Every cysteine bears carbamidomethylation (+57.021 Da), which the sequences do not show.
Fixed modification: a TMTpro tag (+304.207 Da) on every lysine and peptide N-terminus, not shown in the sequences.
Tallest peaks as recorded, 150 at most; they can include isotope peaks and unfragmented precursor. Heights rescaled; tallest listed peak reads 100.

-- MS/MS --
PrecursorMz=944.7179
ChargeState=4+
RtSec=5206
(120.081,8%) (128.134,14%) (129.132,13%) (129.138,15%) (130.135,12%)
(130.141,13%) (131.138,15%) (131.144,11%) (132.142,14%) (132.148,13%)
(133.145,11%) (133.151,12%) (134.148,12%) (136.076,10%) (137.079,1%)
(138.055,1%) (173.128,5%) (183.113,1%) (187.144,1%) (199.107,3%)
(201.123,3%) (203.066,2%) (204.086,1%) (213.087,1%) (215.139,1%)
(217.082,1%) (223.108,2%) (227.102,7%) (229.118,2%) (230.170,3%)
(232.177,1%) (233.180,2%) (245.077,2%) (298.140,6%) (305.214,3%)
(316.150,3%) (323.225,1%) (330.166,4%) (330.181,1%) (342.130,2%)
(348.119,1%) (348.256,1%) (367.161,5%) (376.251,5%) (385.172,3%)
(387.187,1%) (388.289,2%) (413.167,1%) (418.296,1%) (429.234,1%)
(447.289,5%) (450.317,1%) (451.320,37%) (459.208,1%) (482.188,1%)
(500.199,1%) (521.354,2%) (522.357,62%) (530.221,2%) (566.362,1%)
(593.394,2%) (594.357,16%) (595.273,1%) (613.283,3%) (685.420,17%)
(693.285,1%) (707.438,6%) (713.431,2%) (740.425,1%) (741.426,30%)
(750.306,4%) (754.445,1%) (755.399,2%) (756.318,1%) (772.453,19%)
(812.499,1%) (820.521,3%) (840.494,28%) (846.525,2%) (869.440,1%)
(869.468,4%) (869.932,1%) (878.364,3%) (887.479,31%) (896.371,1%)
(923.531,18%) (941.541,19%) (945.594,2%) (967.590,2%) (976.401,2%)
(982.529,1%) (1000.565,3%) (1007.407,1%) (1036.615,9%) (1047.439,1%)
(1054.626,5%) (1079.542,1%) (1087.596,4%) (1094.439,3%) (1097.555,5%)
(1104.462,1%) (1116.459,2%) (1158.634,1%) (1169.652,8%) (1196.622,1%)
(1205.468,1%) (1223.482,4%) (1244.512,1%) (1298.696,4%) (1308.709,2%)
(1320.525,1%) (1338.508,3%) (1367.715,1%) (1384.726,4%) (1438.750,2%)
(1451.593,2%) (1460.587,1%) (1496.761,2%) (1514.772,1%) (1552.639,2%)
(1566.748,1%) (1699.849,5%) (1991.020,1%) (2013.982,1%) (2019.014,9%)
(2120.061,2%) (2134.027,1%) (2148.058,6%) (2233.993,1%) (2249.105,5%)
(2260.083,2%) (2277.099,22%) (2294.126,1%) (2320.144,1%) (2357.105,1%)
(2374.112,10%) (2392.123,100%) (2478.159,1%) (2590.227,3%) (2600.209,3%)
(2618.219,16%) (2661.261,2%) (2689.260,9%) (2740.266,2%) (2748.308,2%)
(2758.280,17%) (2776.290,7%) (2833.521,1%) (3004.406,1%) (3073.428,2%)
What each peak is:
| m/z | ion |
|---|---|
| 120.081 | Imm-F |
| 128.134 | reporter |
| 129.132 | reporter |
| 129.138 | reporter |
| 130.135 | reporter |
| 130.141 | reporter |
| 131.138 | reporter |
| 131.144 | reporter |
| 132.142 | reporter |
| 132.148 | reporter |
| 133.145 | reporter |
| 133.151 | reporter |
| 134.148 | reporter |
| 136.076 | Imm-Y |
| 137.079 | Imm-Y isotope |
| 173.128 | int. VT-CO |
| 183.113 | int. VT-H2O |
| 187.144 | int. TL-CO |
| 199.107 | int. PE-CO |
| 201.123 | int. VT |
| 203.066 | int. DS |
| 213.087 | int. DP |
| 215.139 | int. TL |
| 217.082 | int. ES |
| 227.102 | int. PE |
| 229.118 | int. LD |
| 245.077 | int. DE |
| 298.140 | int. PEA |
| 305.214 | intact tag |
| 316.150 | int. SID |
| 330.166 | int. TLD |
| 342.130 | int. EDP |
| 348.256 | a1 |
| 376.251 | b1 |
| 385.172 | int. PEAS |
| 387.187 | int. ASID |
| 413.167 | int. DPEA |
| 429.234 | int. VTLD |
| 447.289 | b2 |
| 451.320 | y1 |
| 459.208 | int. TLDE |
| 522.357 | y2 |
| 530.221 | int. REED |
| 566.362 | a3 |
| 594.357 | b3 |
| 613.283 | int. PEASID |
| 685.420 | y3 |
| 713.431 | a4 |
| 741.426 | b4 |
| 754.445 | y4-H2O |
| 772.453 | y4 |
| 812.499 | a5 |
| 840.494 | b5 |
| 869.468 | y5-H2O |
| 887.479 | y5 |
| 923.531 | b6-H2O |
| 941.541 | b6 |
| 1000.565 | y6 |
| 1036.615 | b7-H2O |
| 1054.626 | b7 |
| 1087.596 | y7 |
| 1158.634 | y8 |
| 1169.652 | b8 |
| 1298.696 | b9 |
| 1367.715 | b10-H2O |
| 1384.726 | y10 |
| 1496.761 | b11-H2O |
| 1514.772 | b11 |
| 1699.849 | b13 |
| 1991.020 | a15 |
| 2019.014 | b15 |
| 2120.061 | a16 |
| 2134.027 | y16 |
| 2148.058 | b16 |
| 2249.105 | a17 |
| 2260.083 | b17-NH3 |
| 2277.099 | b17 |
| 2374.112 | b18-H2O |
| 2392.123 | b18 |
| 2478.159 | y19 |
| 2590.227 | a20 |
| 2600.209 | b20-H2O |
| 2618.219 | b20 |
| 2661.261 | a21 |
| 2689.260 | b21 |
| 2748.308 | a22 |
| 2758.280 | b22-H2O |
| 2776.290 | b22 |
| 3004.406 | b24 |
| 3073.428 | b25-H2O |
Assignment: AAFFVTLDESEQGYREEDPEASIDSYAK, 99%
Mods: only the fixed ones; Calculated monoisotopic mass: 3774.8398 Da; Precursor error: +0.7 ppm; Share of listed intensity explained: 88%; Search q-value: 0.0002; Protein: Carnitine O-palmitoyltransferase 1, liver isoform (Cpt1a, P32198)

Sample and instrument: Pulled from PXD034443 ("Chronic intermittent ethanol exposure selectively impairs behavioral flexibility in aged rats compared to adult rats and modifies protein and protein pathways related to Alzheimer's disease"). Sampled organism(s): Rattus norvegicus. The sample: material: hippocampus; time: aged (70 weeks old at start); tmt mix: ethanol gavage and water gavage rats; fraction: 21. Enzyme: trypsin. The spectra were recorded on Q Exactive HF.